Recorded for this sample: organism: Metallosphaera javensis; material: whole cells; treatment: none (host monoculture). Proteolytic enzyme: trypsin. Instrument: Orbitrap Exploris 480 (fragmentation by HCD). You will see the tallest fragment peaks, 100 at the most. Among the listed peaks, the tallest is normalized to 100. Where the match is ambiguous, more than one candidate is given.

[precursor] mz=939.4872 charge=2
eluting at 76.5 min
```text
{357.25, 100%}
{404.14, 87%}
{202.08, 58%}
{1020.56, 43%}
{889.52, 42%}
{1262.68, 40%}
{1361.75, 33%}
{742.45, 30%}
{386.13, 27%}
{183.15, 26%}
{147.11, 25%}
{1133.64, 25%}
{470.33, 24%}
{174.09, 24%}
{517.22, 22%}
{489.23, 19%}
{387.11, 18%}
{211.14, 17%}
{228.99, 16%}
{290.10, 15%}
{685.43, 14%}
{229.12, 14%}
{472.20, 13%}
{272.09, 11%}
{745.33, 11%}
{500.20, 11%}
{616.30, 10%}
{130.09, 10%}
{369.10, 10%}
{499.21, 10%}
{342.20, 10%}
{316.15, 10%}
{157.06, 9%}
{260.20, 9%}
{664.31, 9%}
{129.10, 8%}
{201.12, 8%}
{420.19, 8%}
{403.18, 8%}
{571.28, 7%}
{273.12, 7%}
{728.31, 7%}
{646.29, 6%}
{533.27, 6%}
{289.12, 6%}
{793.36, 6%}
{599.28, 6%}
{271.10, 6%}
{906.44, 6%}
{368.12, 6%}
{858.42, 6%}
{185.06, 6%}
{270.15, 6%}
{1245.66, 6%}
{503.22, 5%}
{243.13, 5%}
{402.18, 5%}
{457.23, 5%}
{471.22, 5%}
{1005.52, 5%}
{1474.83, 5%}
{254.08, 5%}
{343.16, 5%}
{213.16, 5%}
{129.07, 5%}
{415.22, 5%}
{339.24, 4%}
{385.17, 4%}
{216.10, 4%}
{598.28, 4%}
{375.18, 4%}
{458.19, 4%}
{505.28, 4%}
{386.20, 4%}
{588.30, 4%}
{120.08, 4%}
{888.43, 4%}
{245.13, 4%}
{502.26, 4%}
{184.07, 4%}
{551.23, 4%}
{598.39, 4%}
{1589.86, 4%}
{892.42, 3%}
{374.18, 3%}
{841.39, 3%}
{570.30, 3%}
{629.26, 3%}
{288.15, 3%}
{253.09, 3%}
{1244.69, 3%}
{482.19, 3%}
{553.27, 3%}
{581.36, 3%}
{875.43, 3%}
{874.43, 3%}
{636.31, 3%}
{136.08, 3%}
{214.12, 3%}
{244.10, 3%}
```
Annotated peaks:
mz,ion
357.25,y3
404.14,b4
202.08,b2
1020.56,y9
889.52,y8
1262.68,y11
1361.75,y12
742.45,y7
386.13,b4-H2O
183.15,internal-LP-CO
147.11,y1
1133.64,y10
470.33,y4
174.09,a2
517.22,b5
489.23,a5
387.11,b4-NH3
211.14,internal-LP
290.10,internal-SSD
685.43,y6
229.12,internal-DI
272.09,b3-NH3
745.33,b7
500.20,b5-NH3
616.30,b6
130.09,y1-NH3
499.21,b5-H2O
342.20,internal-IVE
316.15,internal-SDI
260.20,y2
129.10,y1-H2O
201.12,internal-DI-CO
420.19,internal-FGSQ
403.18,internal-SSDI
273.12,internal-GSQ
728.31,b7-NH3
289.12,b3
271.10,b3-H2O
858.42,b8
185.06,b2-NH3
1245.66,y11-NH3
243.13,internal-EL
457.23,internal-DIVE
1474.83,y13
213.16,internal-IV
415.22,internal-SDIV
339.24,y3-H2O
216.10,internal-SQ
598.28,b6-H2O
120.08,immonium F
245.13,internal-LM
184.07,b2-H2O
598.39,y5
1589.86,y14
374.18,internal-ELM
841.39,b8-NH3
581.36,y5-NH3
Peptide matches:
1) NSSDIVELMFGSQLPIK, probability 99%
Chemical formula: C83H136N20O27S
Precursor error: -0.3 ppm
Share of listed intensity explained: 81%
Cleavages seen: 15 of 16
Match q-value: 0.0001
Neutral mass: 1876.960 Da